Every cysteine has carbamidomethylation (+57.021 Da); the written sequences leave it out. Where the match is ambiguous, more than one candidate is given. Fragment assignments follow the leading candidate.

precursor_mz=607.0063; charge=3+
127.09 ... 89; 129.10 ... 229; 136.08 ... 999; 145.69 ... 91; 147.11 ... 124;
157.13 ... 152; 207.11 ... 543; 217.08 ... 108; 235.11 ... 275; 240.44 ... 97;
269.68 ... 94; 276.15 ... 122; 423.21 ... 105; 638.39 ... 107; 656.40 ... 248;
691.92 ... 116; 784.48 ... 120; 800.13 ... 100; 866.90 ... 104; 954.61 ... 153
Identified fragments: y1 +K (147.11), y2 +E (276.15), y6 (656.40), y7 +K (784.48), y9 +GL (954.61), y13 2+ (691.92), b2 +YA (235.11), y1-H2O (129.10), y6-H2O (638.39), a2 (207.11), int. SE (217.08), Imm-Y (136.08)
Call: YAAMVSELGLKPAVLEK
Estimated confidence: fairly confident, 90%
Mods: none
Elemental formula: C83H139N19O24S
Share of listed intensity explained: 79%
Bonds covered: 7 of 16
Organism: Streptococcus pneumoniae
Observed mass: 1817.997 Da
Order taken from the database: Y1-A2, A3-M4, V5-L8, G9-L10, P12-L15

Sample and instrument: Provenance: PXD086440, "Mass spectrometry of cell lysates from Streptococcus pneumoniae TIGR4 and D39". Species in the dataset: Streptococcus pneumoniae TIGR4 and Streptococcus pneumoniae D39. Protease: trypsin. Instrument | Q Exactive HF.